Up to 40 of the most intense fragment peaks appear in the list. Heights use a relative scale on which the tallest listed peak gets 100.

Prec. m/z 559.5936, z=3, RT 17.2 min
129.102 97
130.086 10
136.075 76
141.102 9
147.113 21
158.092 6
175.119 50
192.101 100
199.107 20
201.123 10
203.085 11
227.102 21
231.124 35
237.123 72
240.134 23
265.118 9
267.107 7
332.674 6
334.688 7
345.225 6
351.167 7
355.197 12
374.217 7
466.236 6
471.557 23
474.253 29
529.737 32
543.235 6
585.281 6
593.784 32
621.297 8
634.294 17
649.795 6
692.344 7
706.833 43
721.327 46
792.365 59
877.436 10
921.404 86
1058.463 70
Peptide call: YTPEKHEASC[Carbamidomethyl]EVAR (prob. 0.99)
Mods: carbamidomethylation on C10; Theoretical neutral mass: 1675.7624 Da; Precursor error: -2.1 ppm; Matched intensity: 63%; Cleavages seen: 9 of 13; Protein: AGPAT3_4 (MEDL_58569, A0A8S3UKG3); Organism: Mytilus edulis; Precursor neutral mass: 1675.759 Da
What each peak is: 921.404: y8; 136.075: immonium Y; 237.123: a2; 1058.463: y9; 792.365: y7; 175.119: y1; 721.327: y6; 706.833: y12++; 529.737: y9++; 593.784: y10++; 471.557: y12+++; 227.102: int PE; 199.107: int TP; 634.294: y5; 355.197: int PEK; 265.118: b2; 621.297: int PEKHE; 267.107: int HE; 649.795: y11-NH3++; 345.225: y3; 158.092: y1-NH3

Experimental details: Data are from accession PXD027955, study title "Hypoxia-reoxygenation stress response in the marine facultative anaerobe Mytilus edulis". The origin of the sample is Mytilus edulis. Sample conditions: material: digestive gland mitochondria; extract: phosphoprotein enrichment; treatment: normoxic control. Digest: trypsin. Which instrument? Q Exactive.